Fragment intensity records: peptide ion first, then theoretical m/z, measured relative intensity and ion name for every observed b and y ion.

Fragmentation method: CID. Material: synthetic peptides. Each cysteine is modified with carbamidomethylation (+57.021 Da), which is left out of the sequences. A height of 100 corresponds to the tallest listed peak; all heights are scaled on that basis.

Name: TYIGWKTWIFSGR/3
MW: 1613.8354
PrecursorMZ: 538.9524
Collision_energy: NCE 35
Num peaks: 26
175.119 1 y1
232.140 1 y2
233.624 2 y4^2
265.118 16 b2
290.166 1 y5^2
319.172 3 y3
378.202 5 b3
383.206 2 y6^2
425.727 6 b7^2
433.730 2 y7^2
435.224 2 b4
466.241 15 y4
497.777 4 y8^2
518.766 6 b8^2
575.308 4 b9^2
579.325 5 y5
590.817 6 y9^2
619.327 39 y10^2
621.303 3 b5
675.870 100 y11^2
692.358 1 b11^2
720.869 1 b12^2
757.401 2 y12^2
765.404 2 y6
850.446 1 b7
1036.525 2 b8

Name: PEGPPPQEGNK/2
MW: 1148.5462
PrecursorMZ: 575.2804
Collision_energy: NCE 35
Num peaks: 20
227.103 25 b2
261.156 2 y2
284.124 14 b3
318.177 11 y3
381.177 8 b4
385.196 7 y7^2
433.722 19 y8^2
447.220 7 y4
462.233 24 y9^2
478.230 6 b5
526.754 6 y10^2
672.331 18 y6
703.341 6 b7
769.384 26 y7
832.384 11 b8
866.437 30 y8
889.405 3 b9
923.458 100 y9
1003.448 4 b10
1052.501 11 y10

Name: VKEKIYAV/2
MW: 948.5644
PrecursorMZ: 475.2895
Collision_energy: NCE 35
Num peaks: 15
189.123 9 y2
228.171 18 b2
352.187 6 y3
357.213 9 b3
381.231 4 b6^2
416.750 45 b7^2
425.755 63 y7^2
465.271 2 y4
485.308 4 b4
593.366 12 y5
598.392 11 b5
722.408 100 y6
761.456 20 b6
832.493 22 b7
850.503 6 y7